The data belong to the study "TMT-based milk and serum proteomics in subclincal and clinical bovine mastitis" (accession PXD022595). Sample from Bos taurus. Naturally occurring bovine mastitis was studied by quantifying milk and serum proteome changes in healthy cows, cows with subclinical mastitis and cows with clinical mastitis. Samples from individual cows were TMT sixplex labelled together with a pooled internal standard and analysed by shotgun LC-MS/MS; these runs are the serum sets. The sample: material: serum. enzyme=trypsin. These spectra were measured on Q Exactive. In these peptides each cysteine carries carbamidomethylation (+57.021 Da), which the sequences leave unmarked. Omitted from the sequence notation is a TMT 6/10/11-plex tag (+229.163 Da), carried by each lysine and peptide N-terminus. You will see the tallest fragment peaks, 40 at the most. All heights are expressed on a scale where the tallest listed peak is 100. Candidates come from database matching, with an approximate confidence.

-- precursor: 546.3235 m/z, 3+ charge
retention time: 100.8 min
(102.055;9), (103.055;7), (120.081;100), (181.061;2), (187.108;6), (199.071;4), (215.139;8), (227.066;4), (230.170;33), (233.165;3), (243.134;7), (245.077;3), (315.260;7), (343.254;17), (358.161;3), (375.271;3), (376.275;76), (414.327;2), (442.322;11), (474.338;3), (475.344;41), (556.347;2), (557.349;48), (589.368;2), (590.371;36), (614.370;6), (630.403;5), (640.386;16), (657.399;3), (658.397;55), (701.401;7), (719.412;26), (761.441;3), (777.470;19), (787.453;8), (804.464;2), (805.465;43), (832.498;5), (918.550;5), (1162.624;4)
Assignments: 376.28 y1, 475.34 y2, 590.37 y3, 719.41 y4, 832.50 y5, 343.25 b1, 442.32 b2, 557.35 b3, 658.40 b4, 805.47 b5, 918.55 b6, 1162.62 b8, 701.40 y4-H2O, 640.39 b4-H2O, 787.45 b5-H2O, 315.26 a1, 414.33 a2, 630.40 a4, 777.47 a5, 215.14 int. LE-CO, 227.07 int. ED-H2O, 243.13 int. LE, 245.08 int. ED, 358.16 int. LED, 102.06 immonium E, 120.08 immonium F, 230.17 whole tag
Call: LVDTFLEDVK [near certain, 99%]
Modified residues: only the fixed ones | Theoretical neutral mass: 1635.9489 Da | Explained intensity: 93% | Bonds covered: 9 of 9 | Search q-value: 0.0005 | Taxon: Bos taurus | Neutral mass: 1635.949 Da